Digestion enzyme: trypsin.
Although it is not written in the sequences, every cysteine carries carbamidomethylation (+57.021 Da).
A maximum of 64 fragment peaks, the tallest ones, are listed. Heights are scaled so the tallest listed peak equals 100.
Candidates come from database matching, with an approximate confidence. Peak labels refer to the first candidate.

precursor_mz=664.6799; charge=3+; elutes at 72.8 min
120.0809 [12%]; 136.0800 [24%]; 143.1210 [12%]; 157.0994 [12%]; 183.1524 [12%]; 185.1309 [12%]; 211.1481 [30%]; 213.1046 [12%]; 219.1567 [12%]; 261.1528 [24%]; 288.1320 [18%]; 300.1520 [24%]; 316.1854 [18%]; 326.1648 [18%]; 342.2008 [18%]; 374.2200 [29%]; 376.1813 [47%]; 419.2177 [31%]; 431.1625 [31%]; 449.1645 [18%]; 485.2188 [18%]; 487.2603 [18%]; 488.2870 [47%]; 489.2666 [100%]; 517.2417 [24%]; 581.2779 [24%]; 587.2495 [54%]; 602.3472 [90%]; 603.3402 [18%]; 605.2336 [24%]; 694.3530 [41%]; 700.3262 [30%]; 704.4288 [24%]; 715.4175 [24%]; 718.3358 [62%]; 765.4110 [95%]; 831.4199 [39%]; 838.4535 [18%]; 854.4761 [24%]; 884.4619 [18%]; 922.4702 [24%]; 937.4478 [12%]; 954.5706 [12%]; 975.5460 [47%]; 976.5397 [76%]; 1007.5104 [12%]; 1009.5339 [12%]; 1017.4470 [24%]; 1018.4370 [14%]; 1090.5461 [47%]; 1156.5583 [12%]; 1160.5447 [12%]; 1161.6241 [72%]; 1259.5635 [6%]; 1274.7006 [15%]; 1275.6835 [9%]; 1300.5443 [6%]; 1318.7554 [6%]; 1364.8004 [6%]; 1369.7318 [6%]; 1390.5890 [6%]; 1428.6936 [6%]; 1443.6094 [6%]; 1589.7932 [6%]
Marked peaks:
imm(F): 120.0809
internal VG: 157.0994
internal IA: 185.1309
y2: 261.1528
internal IAD: 300.1520
internal DPL: 326.1648
internal ILD: 342.2008
y3: 376.1813
b4-H2O: 431.1625
b4: 449.1645
y8++: 488.2870
y4: 489.2666
b6-H2O: 587.2495
y5: 602.3472
y5 isotope: 603.3402
b7-H2O: 700.3262
b7: 718.3358
y6: 765.4110
b8: 831.4199
b9-H2O: 884.4619
y8: 975.5460
y10: 1161.6241
y11: 1274.7006
y11 isotope: 1275.6835
Peptide: EGFDVGIIADPLYILDNK (confidence 99%)
PTMs: none
Theoretical neutral mass: 1991.0252 Da
Explained intensity: 55%
Cleavages seen: 9 of 17
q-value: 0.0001
Measured neutral mass: 1991.018 Da
Order not fixed by the main ion series: E1-D4, V5-I7, A9-D10, P11-L12, N17-K18